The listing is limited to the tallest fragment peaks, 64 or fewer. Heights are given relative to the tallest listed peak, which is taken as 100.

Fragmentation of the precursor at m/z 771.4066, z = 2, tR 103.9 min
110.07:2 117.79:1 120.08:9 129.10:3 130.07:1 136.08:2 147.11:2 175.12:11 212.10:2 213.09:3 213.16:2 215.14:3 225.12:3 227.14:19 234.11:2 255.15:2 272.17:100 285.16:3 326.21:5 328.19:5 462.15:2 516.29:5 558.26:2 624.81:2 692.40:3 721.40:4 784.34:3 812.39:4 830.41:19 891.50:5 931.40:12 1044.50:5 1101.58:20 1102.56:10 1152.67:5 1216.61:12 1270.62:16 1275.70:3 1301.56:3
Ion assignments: 272.17 y2+ | 1101.58 y9+ | 227.14 b2+ | 1270.62 b11+ | 1216.61 y10+ | 175.12 y1+ | 120.08 immonium F | 328.19 internal-LVD | 326.21 b3+ | 213.09 internal-DP | 255.15 y2-NH3+ | 213.16 internal-LV
Possible sequences:
  (ac)-ALVDPDIFNKDPR: 90%
Modifications: acetylation on the N-terminus; Intensity explained: 65%; Cleavages seen: 5 of 12; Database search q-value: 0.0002

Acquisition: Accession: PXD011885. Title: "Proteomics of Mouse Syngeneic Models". Sample organism: Mus musculus. Sample details: strain: EL4; tumor type: T cell lymphoma; extract: membrane-enriched fraction. Peptides were generated by digestion with trypsin. The spectra come from Q Exactive, and fragmentation was by HCD.